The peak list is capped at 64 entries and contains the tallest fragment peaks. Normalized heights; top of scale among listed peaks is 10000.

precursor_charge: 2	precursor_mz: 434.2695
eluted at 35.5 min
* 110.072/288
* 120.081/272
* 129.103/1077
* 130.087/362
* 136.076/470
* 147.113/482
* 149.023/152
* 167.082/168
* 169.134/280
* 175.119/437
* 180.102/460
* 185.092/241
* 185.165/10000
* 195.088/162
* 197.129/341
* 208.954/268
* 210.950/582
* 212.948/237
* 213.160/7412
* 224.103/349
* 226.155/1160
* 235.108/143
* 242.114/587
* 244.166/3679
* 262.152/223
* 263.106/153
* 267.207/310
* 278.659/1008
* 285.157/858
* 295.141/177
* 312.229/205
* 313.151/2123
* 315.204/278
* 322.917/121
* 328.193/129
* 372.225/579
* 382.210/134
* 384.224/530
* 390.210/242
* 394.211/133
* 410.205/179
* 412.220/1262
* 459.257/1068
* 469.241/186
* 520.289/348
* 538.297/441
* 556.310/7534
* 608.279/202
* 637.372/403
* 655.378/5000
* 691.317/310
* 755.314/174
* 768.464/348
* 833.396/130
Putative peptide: VIVPSGAPK
Probability correct: 99%
Formula: C40H70N10O11
Precursor mass error: +2.2 ppm
Intensity explained: 84%
Cleavages seen: 8 of 8
Organism: Homo sapiens
Measured neutral mass: 866.524 Da
Order not shown by the fragments: none
What each peak is:
* 129.103 = y1-H2O
* 130.087 = y1-NH3
* 147.113 = y1
* 167.082 = PS-H2O internal
* 169.134 = VP-CO internal
* 185.092 = PS internal
* 185.165 = a2
* 197.129 = VP internal
* 213.160 = b2
* 224.103 = PSG-H2O internal
* 226.155 = y2-H2O
* 242.114 = PSG internal
* 244.166 = y2
* 278.659 = y6 2+
* 312.229 = b3
* 313.151 = PSGA internal
* 315.204 = y3
* 328.193 = y7 2+
* 372.225 = y4
* 410.205 = PSGAP internal
* 459.257 = y5
* 538.297 = y6-H2O
* 556.310 = y6
* 637.372 = y7-H2O
* 655.378 = y7
* 768.464 = y8

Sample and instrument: Sampled organism(s): Homo sapiens. The method of fragmentation was HCD.